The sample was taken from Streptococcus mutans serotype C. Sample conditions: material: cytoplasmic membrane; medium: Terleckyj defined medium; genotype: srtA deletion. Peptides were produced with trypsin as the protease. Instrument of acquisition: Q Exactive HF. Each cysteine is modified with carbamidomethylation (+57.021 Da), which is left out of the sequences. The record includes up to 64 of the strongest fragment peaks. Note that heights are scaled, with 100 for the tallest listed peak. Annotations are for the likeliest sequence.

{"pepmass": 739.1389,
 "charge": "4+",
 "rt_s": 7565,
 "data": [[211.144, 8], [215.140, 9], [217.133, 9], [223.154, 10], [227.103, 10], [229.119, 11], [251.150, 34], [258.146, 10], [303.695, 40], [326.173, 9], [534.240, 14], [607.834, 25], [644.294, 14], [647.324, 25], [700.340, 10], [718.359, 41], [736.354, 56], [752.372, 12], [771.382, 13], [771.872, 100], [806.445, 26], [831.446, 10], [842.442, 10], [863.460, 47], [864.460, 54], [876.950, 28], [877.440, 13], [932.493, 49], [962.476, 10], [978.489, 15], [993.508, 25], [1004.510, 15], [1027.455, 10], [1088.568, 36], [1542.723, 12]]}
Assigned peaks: 211.144 (int(PI)) | 215.140 (int(TL)) | 223.154 (a2) | 251.150 (b2) | 258.146 (y2-H2O) | 534.240 (y4) | 644.294 (b10²⁺) | 647.324 (y5) | 718.359 (y6) | 736.354 (b12²⁺) | 771.872 (b13²⁺) | 831.446 (y7) | 932.493 (y8) | 1027.455 (b8) | 1542.723 (b13)
Call: HLEFFN[Deamidated]THPYIAAPILGVTLALEEEK
Probability: 80%